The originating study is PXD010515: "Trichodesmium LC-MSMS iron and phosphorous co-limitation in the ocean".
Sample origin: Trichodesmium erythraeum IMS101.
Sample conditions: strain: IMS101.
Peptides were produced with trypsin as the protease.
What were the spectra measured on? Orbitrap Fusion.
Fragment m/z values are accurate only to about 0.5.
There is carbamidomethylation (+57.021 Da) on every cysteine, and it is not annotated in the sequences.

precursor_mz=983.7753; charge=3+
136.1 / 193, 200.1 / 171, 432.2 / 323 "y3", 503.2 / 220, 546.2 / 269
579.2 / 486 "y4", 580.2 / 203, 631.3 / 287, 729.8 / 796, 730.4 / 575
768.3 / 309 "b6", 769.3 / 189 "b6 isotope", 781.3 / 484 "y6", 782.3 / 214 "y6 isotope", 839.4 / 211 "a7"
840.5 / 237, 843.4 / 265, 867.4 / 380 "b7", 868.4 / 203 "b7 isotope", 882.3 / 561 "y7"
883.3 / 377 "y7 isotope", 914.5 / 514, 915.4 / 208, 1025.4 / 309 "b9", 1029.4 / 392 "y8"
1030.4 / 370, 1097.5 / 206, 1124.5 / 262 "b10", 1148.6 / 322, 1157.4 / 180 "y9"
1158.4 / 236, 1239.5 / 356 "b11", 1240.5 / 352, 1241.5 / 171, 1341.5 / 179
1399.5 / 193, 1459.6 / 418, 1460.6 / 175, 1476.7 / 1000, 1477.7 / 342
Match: RNYYNGVTGVDTFGTM(ox)QFTSDFQER
Estimated confidence: 0.99
Modifications: oxidation on M16; Formula: C128H185N35O44S; Mass error: +0.2 ppm; Bond coverage: 11 of 24; Protein match: Nitrogenase protein alpha chain (nifD, O84929); Location: 95-119